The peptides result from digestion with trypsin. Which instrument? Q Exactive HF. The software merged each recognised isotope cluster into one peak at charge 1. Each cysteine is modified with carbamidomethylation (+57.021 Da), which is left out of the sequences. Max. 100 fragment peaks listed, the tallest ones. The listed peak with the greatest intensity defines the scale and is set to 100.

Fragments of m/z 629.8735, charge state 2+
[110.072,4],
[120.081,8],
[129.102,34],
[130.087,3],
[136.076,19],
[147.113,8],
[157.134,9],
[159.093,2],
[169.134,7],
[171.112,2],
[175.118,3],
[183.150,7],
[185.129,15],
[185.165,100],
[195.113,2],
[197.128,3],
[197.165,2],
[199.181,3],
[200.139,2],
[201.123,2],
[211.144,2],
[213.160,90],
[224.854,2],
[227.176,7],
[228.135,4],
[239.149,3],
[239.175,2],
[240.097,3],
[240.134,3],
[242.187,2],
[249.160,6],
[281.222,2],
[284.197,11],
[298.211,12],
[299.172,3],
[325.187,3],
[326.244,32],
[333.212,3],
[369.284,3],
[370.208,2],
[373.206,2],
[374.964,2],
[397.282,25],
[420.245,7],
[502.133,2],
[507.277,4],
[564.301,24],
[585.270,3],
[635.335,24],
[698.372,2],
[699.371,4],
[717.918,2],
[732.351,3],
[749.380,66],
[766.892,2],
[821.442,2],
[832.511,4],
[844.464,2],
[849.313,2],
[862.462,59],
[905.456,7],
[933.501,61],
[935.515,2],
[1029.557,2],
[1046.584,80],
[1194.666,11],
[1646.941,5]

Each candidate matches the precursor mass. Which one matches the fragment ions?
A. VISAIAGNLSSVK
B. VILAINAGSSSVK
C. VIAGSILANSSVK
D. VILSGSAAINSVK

B, sequence VILAINAGSSSVK. Looking at matched b and y ions, we get 5 for A, 13 for B, 6 for C and 6 for D.

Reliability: very strong, 99%
Peaks accounted for: y1-H2O (129.10); y1-NH3 (130.09); y1 (147.11); internal LA-CO (157.13); internal LA (185.13); a2 (185.17); internal IL-CO (199.18); internal IN-CO (200.14); b2 (213.16); internal IL (227.18); internal IN (228.14); internal ILA (298.21); internal AIN (299.17); b3 (326.24); y3 (333.21); a4 (369.28); internal AINA (370.21); b4 (397.28); y4 (420.25); y5 (507.28); y6 (564.30); y7 (635.34); y8-NH3 (732.35); y8 (749.38); y9 (862.46); y10 (933.50); y11-NH3 (1029.56); y11 (1046.58)